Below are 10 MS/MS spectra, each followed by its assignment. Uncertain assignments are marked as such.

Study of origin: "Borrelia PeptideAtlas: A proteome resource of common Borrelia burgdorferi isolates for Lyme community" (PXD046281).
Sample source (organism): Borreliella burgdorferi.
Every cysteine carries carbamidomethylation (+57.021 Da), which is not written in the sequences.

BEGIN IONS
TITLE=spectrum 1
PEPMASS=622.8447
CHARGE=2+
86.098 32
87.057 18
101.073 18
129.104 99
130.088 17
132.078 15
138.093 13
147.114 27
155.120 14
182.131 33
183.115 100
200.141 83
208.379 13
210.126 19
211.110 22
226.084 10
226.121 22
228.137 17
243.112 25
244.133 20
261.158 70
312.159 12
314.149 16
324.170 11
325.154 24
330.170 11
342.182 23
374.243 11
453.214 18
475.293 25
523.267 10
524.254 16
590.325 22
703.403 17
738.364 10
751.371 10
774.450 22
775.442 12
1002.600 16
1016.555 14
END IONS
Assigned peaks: no ion series assigned
Top hit: not identified
Neutral mass: 1243.675 Da

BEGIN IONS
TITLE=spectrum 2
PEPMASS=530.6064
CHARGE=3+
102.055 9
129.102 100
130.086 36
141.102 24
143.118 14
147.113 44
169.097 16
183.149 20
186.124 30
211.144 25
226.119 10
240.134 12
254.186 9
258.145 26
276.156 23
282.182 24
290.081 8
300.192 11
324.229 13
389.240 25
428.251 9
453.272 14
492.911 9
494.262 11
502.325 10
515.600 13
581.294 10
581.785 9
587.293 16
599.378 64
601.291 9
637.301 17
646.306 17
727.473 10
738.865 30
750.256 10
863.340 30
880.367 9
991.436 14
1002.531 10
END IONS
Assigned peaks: no ion series assigned
Top hit: no confident match
Neutral mass: 1588.797 Da

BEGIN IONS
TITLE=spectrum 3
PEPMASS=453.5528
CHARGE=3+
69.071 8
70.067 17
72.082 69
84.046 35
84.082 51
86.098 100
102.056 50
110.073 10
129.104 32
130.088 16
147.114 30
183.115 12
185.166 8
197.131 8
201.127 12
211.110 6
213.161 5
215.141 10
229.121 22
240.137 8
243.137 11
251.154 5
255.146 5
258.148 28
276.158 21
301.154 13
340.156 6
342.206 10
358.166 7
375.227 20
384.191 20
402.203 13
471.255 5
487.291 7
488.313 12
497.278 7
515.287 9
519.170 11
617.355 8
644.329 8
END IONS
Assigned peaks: y1 +K (147.114); y2 +E (276.158); y3 +V (375.227); y4 +I (488.313); y5 +E (617.355); y1-H2O (129.104); y1-NH3 (130.088); y2-H2O (258.148); b2-NH3 (240.137); IV-CO internal (185.166); VE-CO internal (201.127); VE-H2O internal (211.110); IV internal (213.161); EI-CO internal (215.141); VE internal (229.121); EI internal (243.137); EIV internal (342.206); EIVE internal (471.255); V immonium (72.082); E-H2O immonium (84.046); K-NH3 immonium (84.082); L/I immonium (86.098); E immonium (102.056)
Top hit: QKRM[Oxidation]T[Phospho]EIVEK selected as M+1 (confidence 0.98)
Molecular formula: C53H97N16O21PS; Neutral mass: 1357.637 Da (M+1 peak)

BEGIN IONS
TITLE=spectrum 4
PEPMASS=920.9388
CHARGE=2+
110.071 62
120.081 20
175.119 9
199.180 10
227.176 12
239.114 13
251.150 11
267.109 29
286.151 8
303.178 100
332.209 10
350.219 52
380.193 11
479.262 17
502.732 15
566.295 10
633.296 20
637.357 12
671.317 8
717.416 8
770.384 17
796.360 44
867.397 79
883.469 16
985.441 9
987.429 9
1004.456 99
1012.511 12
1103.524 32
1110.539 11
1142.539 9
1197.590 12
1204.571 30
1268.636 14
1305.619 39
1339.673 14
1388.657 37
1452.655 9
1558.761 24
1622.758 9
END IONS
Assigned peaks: b3 +VLH (350.219); b4 +E (479.262); b5 +S (566.295); b7 +FG (770.384); b8 +I (883.469); b9 +E (1012.511); b11 +QG (1197.590); b3-H2O (332.209); LHE internal (380.193); H immonium (110.071); F immonium (120.081)
Top hit: VLHESFGIEQGLMT[Phospho]TV (confidence 0.80); else VLHESFGIEQGLMTT[Phospho]V (confidence 0.20)
Neutral mass: 1839.863 Da

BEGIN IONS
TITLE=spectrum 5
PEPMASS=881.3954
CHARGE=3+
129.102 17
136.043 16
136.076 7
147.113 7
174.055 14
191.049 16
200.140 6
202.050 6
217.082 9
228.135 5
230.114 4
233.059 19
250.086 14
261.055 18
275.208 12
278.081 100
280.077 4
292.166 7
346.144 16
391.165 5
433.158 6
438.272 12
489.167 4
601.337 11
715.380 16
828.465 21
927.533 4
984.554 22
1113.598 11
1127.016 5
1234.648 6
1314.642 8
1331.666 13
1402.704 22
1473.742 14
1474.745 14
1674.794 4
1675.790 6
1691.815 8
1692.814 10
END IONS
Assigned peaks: no ion series assigned
Top hit: no confident match
Neutral mass: 2641.164 Da

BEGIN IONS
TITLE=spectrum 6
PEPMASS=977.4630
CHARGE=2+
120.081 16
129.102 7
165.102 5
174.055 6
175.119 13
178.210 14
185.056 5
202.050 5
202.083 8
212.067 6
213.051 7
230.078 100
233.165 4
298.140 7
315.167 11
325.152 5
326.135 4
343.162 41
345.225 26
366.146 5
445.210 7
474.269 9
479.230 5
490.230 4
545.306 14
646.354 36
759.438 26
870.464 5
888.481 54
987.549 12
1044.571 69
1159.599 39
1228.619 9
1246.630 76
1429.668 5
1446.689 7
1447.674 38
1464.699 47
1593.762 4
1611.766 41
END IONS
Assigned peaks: no ion series assigned
Top hit: no reliable match
Neutral mass: 1952.911 Da

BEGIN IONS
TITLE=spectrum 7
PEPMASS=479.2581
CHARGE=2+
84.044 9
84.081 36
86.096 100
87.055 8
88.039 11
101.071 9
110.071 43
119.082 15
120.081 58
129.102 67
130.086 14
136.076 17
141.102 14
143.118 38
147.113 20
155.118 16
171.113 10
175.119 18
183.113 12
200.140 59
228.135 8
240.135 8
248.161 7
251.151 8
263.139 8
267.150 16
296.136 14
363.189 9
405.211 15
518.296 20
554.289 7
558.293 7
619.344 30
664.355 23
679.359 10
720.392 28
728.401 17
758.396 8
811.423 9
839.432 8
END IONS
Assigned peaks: no ion series assigned
Top hit: unknown
Neutral mass: 956.502 Da

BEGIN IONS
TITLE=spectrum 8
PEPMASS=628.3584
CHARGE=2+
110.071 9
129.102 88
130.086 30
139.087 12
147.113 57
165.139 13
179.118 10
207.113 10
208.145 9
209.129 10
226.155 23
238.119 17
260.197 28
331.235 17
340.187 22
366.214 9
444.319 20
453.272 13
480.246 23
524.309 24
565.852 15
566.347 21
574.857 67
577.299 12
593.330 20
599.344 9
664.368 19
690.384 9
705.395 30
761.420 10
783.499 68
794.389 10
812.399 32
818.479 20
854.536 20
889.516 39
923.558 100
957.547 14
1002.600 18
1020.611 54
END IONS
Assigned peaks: no ion series assigned
Top hit: unassigned
Neutral mass: 1254.702 Da

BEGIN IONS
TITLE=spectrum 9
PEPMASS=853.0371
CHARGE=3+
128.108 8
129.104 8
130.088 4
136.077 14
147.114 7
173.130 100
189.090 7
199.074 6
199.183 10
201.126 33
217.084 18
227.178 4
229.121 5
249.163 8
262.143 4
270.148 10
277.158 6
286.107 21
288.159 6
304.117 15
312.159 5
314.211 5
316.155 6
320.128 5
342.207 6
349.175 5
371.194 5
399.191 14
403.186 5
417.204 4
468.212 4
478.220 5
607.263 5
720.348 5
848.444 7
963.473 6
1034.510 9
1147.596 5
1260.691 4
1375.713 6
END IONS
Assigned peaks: y1 +K (147.114); y2 +D (262.143); y3 +S (349.175); y4 +E (478.220); y5 +E (607.263); y6 +L (720.348); y7 +K (848.444); y8 +D (963.473); y9 +A (1034.510); y10 +L (1147.596); y11 +L (1260.691); y12 +D (1375.713); y1-H2O (129.104); y1-NH3 (130.088); SIL internal (314.211); SID internal (316.155); IDL internal (342.207); Y immonium (136.077)
Top hit: [Acetyl]-SESILY[Phospho]S[Phospho]SIDLLADKLEESDK (confidence 0.15); else [Acetyl]-SESILY[Phospho]SS[Phospho]IDLLADKLEESDK (confidence 0.10); else [Acetyl]-SESILYS[Phospho]S[Phospho]IDLLADKLEESDK (confidence 0.10); else [Acetyl]-SES[Phospho]ILY[Phospho]SSIDLLADKLEESDK (confidence 0.10); else anything else (confidence 0.55)
Neutral mass: 2556.089 Da

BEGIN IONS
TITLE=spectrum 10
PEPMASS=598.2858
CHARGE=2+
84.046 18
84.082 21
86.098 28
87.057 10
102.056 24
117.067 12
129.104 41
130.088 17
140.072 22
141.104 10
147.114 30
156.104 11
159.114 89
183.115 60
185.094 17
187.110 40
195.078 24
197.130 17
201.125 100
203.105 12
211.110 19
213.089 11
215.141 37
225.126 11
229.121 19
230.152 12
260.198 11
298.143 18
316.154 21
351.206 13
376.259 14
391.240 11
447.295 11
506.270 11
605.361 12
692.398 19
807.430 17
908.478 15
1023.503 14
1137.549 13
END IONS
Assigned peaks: no ion series assigned
Top hit: not identified
Neutral mass: 1194.557 Da